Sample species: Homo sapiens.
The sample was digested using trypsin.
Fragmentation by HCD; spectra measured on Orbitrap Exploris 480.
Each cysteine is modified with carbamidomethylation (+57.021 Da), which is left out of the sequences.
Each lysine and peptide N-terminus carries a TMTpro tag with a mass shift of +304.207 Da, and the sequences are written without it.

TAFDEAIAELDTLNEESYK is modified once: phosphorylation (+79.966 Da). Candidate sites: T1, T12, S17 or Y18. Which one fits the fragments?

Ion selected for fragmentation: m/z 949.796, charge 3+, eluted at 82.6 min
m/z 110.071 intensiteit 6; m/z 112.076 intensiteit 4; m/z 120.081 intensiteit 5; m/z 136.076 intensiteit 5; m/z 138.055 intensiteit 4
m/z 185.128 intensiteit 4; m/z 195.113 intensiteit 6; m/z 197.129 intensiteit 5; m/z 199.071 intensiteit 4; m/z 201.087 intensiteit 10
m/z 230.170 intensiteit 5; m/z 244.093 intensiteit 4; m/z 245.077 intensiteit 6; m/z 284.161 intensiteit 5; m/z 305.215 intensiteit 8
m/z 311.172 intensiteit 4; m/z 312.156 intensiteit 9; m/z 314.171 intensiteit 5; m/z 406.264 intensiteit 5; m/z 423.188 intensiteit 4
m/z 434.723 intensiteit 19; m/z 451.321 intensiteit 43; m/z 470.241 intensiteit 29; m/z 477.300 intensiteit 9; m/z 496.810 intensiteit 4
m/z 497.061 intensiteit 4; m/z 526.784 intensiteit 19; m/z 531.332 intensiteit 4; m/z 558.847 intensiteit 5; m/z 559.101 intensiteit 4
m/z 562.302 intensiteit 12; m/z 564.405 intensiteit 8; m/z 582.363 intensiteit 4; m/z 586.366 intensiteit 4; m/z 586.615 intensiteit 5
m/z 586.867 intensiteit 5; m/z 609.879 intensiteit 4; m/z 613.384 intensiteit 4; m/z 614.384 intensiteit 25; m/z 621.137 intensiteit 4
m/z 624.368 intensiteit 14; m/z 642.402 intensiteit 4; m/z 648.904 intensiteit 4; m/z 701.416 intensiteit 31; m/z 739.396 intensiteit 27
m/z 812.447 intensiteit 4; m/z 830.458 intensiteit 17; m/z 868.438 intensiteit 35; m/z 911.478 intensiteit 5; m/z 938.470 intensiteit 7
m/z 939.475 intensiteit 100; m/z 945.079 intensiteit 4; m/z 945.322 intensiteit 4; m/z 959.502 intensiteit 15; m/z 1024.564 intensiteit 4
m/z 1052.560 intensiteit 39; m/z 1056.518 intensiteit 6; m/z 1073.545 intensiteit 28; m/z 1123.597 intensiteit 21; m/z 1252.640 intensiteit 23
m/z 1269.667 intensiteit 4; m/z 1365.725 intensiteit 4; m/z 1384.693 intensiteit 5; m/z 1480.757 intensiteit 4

Putting the modification on T12 matches y3 at 701.416, y4 at 830.458 and y6 at 1073.545; putting it on S17 does not. Putting the modification on T12 matches y2 at 614.384, y3 at 701.416 and y6 at 1073.545; putting it on Y18 does not. Agreement with b5 at 868.438, b6 at 939.475 and b7 at 1052.560 is found for T12 but not for T1. Site: T12. Peptide: TAFDEAIAELDT[Phospho]LNEESYK.

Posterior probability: 99%
Identified fragments:
120.081 imm F
136.076 imm Y
185.128 internal-AI
201.087 internal-EA
244.093 internal-NE
245.077 internal-DE
305.215 intact tag
314.171 internal-EAI
406.264 b1
451.321 y1
477.300 b2
614.384 y2
624.368 b3
701.416 y3
739.396 b4
812.447 y4-H2O
830.458 y4
868.438 b5
911.478 a6
939.475 b6
959.502 y5
1024.564 a7
1052.560 b7
1056.518 y6-NH3
1073.545 y6
1123.597 b8
1252.640 b9
1269.667 y8-H3PO4
1365.725 b10
1384.693 y9-H3PO4
1480.757 b11